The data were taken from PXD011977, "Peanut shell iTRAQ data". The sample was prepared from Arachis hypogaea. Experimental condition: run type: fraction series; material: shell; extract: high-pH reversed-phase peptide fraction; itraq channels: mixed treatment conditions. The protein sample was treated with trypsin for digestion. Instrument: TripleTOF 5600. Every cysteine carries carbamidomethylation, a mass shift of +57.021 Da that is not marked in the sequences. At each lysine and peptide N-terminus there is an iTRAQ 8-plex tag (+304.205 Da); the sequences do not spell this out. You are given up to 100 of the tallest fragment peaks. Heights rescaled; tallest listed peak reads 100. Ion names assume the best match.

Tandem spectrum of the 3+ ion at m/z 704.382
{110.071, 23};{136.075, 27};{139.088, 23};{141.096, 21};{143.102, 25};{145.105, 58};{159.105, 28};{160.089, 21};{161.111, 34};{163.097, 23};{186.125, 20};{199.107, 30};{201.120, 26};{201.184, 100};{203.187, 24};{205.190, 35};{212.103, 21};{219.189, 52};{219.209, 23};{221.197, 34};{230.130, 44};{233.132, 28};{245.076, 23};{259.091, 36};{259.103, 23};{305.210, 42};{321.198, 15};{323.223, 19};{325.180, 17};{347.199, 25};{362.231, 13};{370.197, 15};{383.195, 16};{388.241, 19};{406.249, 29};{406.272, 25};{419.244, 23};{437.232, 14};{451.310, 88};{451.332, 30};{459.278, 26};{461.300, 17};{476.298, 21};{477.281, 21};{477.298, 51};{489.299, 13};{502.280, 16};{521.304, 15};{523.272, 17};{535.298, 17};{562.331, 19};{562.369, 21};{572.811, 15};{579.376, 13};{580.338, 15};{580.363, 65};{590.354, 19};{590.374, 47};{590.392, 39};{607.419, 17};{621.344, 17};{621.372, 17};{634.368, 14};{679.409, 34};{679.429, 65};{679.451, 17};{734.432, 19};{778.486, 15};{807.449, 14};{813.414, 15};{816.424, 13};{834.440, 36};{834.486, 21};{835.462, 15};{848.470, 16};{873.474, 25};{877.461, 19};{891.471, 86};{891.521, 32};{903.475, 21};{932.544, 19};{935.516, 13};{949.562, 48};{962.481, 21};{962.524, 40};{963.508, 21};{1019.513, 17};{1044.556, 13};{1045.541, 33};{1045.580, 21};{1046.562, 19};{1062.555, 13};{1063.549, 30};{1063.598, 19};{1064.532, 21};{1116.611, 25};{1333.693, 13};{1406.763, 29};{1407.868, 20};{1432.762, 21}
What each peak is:
305.210  whole tag
451.310  y1
459.278  b2-H2O
477.298  b2
580.363  y2
590.374  b3
679.429  y3
778.486  y4
834.440  b5
873.474  b6-H2O
891.471  b6
932.544  y6-NH3
949.562  y6
962.524  b7
1045.541  b8-H2O
1063.549  b8
1333.693  b11
1406.763  y11
1432.762  b12
Suggested sequence: TALDEGATVGNVVEK (confidence 99%)
Modified residues: only the fixed ones
Share of listed intensity explained: 29%
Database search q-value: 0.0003
Precursor neutral mass: 2110.124 Da
Residues the ladder does not order: T1-A2, G10-N11